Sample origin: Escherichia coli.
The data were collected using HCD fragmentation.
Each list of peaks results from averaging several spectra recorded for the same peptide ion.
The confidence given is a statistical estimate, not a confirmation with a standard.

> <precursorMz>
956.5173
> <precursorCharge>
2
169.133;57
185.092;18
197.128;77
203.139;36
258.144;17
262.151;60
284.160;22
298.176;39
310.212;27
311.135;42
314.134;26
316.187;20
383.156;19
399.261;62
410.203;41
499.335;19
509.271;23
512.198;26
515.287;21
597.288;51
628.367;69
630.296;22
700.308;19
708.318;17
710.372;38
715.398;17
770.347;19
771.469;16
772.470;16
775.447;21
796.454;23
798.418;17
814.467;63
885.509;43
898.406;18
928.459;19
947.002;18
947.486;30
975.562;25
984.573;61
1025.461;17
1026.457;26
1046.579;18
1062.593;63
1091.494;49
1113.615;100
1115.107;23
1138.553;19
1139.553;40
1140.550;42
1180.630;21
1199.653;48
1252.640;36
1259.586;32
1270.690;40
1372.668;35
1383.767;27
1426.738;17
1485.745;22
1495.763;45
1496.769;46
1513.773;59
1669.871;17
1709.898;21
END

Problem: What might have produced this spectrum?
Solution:
- GKTDLISVAVEPTDSPVIA	99%

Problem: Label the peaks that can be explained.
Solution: 203.139 y2, 258.144 internal SVA, 284.160 internal SPV, 310.212 internal PVI, 314.134 internal PTD, 399.261 y4, 515.287 b5, 597.288 internal PTDSPV, 628.367 b6, 715.398 b7, 796.454 b8-H2O, 814.467 b8, 885.509 b9, 928.459 y9, 984.573 b10, 1113.615 b11, 1426.738 b14, 1495.763 b15-H2O, 1496.769 b15-H2O M+1, 1513.773 b15, 1709.898 b17